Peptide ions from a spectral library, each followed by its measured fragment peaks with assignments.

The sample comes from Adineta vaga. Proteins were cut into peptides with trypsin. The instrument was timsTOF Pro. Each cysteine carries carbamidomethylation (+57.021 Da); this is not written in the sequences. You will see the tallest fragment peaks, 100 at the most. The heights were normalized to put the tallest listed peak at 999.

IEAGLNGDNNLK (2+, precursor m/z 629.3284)
215.141 (69) = a2
242.147 (17)
243.123 (16)
243.135 (179) = b2
258.111 (28) = internal-EAG
260.196 (20) = y2
285.158 (25) = internal-GLN
311.196 (21)
314.172 (93) = b3
325.190 (44)
343.199 (57) = a4
353.181 (23) = b4-H2O
356.194 (30) = internal-AGLN
371.193 (156) = b4
374.241 (60) = y3
384.116 (23)
401.142 (34) = internal-NGDN
422.204 (17)
439.262 (26)
456.282 (119) = a5
464.235 (41) = y9-NH3²⁺
471.263 (23)
481.133 (30)
484.279 (31) = b5
485.236 (24)
486.231 (17)
488.283 (136) = y4
497.203 (32)
498.160 (29)
499.260 (27) = y10-H2O²⁺
499.751 (45) = y10-NH3²⁺
508.265 (52) = y10²⁺
508.765 (55) = y10²⁺ M+1
514.228 (31)
515.186 (31)
528.240 (16)
553.299 (18)
564.277 (18) = y11-NH3²⁺
571.251 (15)
572.785 (34) = y11²⁺
577.189 (20)
583.251 (20)
585.296 (16) = y5-H2O
586.284 (28) = y5-NH3
594.217 (35)
598.319 (26) = b6
603.310 (115) = y5
606.817 (22)
611.245 (49)
611.317 (16)
611.818 (33)
620.322 (32) = prec-H2O²⁺
620.823 (44) = prec-H2O²⁺ M+1
625.265 (26)
642.322 (22) = y6-H2O
643.307 (63) = y6-NH3
651.240 (21)
660.332 (550) = y6
661.308 (20)
668.263 (27)
712.326 (18)
723.291 (37)
724.327 (18)
739.317 (67)
740.330 (68)
753.355 (23)
756.347 (57)
757.348 (223) = y7-NH3
770.380 (24)
774.375 (999) = y7
774.410 (18)
781.349 (37)
785.345 (60)
798.374 (26)
835.366 (21)
852.382 (47)
869.412 (46)
870.426 (64) = y8-NH3
885.371 (19)
885.407 (23)
887.459 (233) = y8
910.429 (27)
926.468 (23) = y9-H2O
927.455 (70) = y9-NH3
944.438 (21)
944.481 (525) = y9
964.411 (16)
980.454 (31) = b10-H2O
981.440 (27)
997.507 (47) = y10-H2O
998.459 (31) = b10
998.495 (108) = y10-NH3
1010.539 (31)
1015.477 (25)
1015.519 (859) = y10
1016.480 (25)
1126.549 (52) = y11-H2O
1127.547 (69) = y11-H2O M+1
1144.560 (242) = y11
1155.539 (22)
ID confidence: 99%